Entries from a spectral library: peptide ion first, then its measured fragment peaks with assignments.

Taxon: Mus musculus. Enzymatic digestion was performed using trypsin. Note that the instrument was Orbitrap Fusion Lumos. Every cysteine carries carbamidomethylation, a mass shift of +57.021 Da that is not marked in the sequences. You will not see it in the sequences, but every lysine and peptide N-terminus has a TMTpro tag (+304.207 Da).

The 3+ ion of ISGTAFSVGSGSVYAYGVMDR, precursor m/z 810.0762
110.071=23% 120.080=69%[immonium F] 136.075=40%[immonium Y] 175.118=41%[y1] 217.096=10%[internal FS-H2O] 230.169=29%
235.107=12%[internal FS] 305.213=32%[whole tag] 323.224=26% 362.235=11% 388.287=12% 390.303=10%[a1]
404.159=10%[y3-NH3] 418.297=42%[b1] 436.254=9% 451.319=39% 505.329=13%[b2] 535.322=12%
548.372=25% 562.350=14%[b3] 566.324=8% 577.274=20%[y5] 645.387=26%[b4-H2O] 661.383=12%
663.398=48%[b4] 706.439=11%[a5] 713.392=14% 716.424=42%[b5-H2O] 734.435=100%[b5] 740.338=28%[y6]
881.503=32%[b6] 950.524=65%[b7-H2O] 968.535=39%[b7] 974.437=60%[y8] 1073.505=17%[y9] 1160.538=14%[y10]
1217.558=22%[y11] 1304.593=18%[y12] 1343.600=11%[y13-H2O] 1361.610=44%[y13]
How sure: 99%